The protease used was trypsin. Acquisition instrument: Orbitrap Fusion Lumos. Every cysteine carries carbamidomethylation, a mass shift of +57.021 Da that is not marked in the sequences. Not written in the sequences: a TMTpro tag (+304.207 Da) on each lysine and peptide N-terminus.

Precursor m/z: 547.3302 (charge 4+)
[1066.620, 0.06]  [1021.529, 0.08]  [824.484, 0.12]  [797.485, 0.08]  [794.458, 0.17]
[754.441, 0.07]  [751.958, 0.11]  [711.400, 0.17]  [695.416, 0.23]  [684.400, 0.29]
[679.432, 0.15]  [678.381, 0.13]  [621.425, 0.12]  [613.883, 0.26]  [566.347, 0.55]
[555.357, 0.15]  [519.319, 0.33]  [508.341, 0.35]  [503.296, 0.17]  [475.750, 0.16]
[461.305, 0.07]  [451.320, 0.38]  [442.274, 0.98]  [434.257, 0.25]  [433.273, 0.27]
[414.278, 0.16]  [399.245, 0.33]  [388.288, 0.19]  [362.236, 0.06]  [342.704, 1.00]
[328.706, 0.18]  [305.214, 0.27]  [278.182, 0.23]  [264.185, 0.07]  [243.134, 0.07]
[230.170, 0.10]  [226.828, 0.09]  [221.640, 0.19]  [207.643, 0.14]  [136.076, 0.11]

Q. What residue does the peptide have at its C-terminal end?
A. Lysine (K)

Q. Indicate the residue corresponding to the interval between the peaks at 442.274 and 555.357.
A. The gap amounts to 113.083; the matching residue is leucine or isoleucine (L/I) at residue mass 113.084.

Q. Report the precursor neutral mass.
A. Applying (m/z − 1.00728) × 4 yields 2185.292 Da.

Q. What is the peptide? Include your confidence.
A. HLELYKDIDK
Confidence: confident
Alternatives: none in contention

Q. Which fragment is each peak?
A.
| m/z | ion |
|---|---|
| 136.076 | imm. Y |
| 221.640 | b_1 2+ |
| 243.134 | internal-LE |
| 278.182 | b_2 2+ |
| 305.214 | cleaved tag |
| 342.704 | b_3 2+ |
| 399.245 | b_4 2+ |
| 414.278 | a_1 |
| 442.274 | b_1 |
| 451.320 | y_1 |
| 503.296 | b_7 3+ |
| 555.357 | b_2 |
| 566.347 | y_2 |
| 613.883 | y_5 2+ |
| 679.432 | y_3 |
| 684.400 | b_3 |
| 695.416 | y_6 2+ |
| 711.400 | internal-YKD |
| 751.958 | y_7 2+ |
| 754.441 | b_7 2+ |
| 794.458 | y_4 |
| 797.485 | b_4 |
| 824.484 | internal-LYKD |

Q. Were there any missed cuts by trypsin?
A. Yes: after K6 (1 in all).